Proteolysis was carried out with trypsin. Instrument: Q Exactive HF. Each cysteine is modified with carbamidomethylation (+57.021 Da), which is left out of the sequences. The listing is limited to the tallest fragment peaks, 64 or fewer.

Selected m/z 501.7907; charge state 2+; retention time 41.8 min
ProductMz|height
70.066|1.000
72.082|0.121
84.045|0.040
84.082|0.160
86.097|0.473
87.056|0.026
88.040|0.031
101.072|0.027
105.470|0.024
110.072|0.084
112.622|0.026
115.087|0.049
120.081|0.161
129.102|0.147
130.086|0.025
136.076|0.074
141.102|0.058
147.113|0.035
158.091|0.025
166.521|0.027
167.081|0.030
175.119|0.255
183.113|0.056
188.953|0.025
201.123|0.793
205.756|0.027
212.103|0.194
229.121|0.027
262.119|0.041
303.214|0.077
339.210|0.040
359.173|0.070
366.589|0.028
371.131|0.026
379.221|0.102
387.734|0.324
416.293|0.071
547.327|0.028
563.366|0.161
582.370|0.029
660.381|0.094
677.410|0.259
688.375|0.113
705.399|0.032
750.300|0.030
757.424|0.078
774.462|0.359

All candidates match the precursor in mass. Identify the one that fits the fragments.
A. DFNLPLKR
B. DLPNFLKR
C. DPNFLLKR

Option: B; peptide: DLPNFLKR. b and y ions matched: 3 for A, 9 for B and 3 for C.

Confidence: almost certain
Identified fragments:
  175.119 y1
  303.214 y2
  416.293 y3
  563.366 y4
  677.410 y5
  339.210 y5++
  774.462 y6
  387.734 y6++
  229.121 b2
  158.091 y1-NH3
  660.381 y5-NH3
  379.221 y6-NH3++
  88.040 a1
  201.123 a2
  212.103 internal PN
  262.119 internal NF
  359.173 internal PNF
  70.066 P immonium
  84.082 K-NH3 immonium
  86.097 L/I immonium
  87.056 N immonium
  120.081 F immonium